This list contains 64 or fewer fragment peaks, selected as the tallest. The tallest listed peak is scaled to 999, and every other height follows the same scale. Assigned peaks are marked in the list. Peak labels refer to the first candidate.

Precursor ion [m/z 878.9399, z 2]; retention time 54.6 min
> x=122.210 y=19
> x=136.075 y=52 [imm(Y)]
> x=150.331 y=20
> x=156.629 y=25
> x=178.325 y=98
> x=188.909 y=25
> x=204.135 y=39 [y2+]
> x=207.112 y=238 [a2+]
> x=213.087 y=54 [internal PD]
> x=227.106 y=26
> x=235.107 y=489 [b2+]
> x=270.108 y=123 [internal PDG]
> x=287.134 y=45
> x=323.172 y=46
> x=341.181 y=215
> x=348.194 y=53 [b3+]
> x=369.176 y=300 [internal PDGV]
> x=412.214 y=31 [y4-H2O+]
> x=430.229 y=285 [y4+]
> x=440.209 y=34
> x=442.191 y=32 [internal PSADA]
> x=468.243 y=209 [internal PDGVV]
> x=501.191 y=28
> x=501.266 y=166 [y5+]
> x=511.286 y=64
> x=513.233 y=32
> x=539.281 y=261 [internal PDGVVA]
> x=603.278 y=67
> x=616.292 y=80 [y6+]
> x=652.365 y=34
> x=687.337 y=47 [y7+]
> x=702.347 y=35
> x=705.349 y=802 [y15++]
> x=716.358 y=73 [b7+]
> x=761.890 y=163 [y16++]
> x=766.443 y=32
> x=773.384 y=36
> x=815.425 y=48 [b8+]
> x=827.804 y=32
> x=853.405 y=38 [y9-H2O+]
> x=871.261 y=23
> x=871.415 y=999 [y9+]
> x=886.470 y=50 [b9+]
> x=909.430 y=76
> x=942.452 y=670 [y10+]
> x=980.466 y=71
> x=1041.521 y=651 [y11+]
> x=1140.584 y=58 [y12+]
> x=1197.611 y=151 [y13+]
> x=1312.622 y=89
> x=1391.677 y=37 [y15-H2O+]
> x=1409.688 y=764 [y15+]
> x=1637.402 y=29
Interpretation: AYIPDGVVAPSADAPEGK (99%)
Mods: none; Formula: C78H121N19O27; Calculated monoisotopic mass: 1755.8679 Da; Mass error: -1.5 ppm; Matched intensity: 85%; Bond coverage: 12 of 17; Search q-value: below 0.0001; Neutral mass: 1755.865 Da; Residues the ladder does not order: A1-Y2, P4-D5, P10-S11, P15-E16, G17-K18

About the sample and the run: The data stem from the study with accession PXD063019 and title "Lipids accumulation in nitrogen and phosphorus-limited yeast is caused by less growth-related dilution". The study's record names Yarrowia lipolytica and Rhodotorula toruloides. Sample conditions: strain: IFO0880; material: cells; method: label-free data-dependent acquisition, Orbitrap Fusion Lumos. Digestion enzyme: trypsin. Precursor fragmentation: HCD.